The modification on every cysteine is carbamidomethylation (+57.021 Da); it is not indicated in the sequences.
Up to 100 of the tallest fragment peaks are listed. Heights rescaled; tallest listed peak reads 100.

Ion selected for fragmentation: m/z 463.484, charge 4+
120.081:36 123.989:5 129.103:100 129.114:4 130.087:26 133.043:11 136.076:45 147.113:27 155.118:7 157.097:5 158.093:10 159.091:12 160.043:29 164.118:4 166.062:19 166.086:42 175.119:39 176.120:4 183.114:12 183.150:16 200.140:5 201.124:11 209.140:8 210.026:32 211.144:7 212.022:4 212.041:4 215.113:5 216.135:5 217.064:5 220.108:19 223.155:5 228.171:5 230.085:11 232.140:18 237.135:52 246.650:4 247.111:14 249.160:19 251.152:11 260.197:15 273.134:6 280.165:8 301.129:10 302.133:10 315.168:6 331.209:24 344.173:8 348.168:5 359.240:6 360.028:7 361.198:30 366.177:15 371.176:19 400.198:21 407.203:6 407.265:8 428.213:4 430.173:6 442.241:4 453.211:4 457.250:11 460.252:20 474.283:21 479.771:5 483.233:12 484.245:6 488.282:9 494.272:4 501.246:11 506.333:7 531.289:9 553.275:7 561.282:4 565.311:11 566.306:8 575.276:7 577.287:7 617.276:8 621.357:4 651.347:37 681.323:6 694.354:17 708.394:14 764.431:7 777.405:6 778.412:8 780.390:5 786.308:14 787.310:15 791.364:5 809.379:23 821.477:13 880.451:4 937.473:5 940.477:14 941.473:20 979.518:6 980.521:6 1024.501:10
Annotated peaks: y1 +R = 175.119 | y2 +G = 232.140 | y3 +V = 331.209 | y4 +E = 460.252 | y5 +A = 531.289 | y6 +Y = 694.354 | y7 +D = 809.379 | y8 +K = 937.473 | y9 +S = 1024.501 | y10++ +P = 561.282 | b2 +VM[Oxidation] = 247.111 | b4 +PI = 457.250 | b5 +C = 617.276 | y1-NH3 = 158.093 | y2-NH3 = 215.113 | y4-H2O = 442.241 | y7-H2O = 791.364 | b2-CH4SO = 183.114 | b3-CH4SO = 280.165 | internal PIC = 371.176 | internal PSKD = 428.213 | immonium R = 129.114 | immonium C(cam) = 133.043 | immonium Y = 136.076
Peptide candidates:
#1 VM[Oxidation]PICLPSKDYAEVGR [99%]
Chemical formula: C80H131N21O25S2
Intensity explained: 25%
Bonds covered: 13 of 15
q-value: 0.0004
Taxon: Homo sapiens
Observed mass: 1849.907 Da
Residues whose order the peaks leave open: V1-M2, P3-I4
Probable co-eluting peptide: AKDLHLSDVFLK, 3+, precursor 462.60. Ions: y1 = 147.113 | b2 = 200.140 | y2 = 260.197 | b3 = 315.168 | y3 = 407.265 | y4 = 506.333 | b5 = 565.311 | y5 = 621.357 | y6 = 708.394 | y7 = 821.477 | b8 = 880.451 | b9 = 979.518

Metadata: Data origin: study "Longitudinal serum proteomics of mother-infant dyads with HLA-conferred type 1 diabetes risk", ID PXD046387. organism=Homo sapiens. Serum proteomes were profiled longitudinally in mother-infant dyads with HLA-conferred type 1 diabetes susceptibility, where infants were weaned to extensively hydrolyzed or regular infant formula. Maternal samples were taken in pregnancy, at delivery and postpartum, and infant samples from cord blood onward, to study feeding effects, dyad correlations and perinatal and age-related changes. Sample conditions: material: serum; clinical group: HLA-conferred type 1 diabetes risk; time: time of delivery. Protease for the digest: trypsin. Instrument: Q Exactive HF (fragmentation by HCD).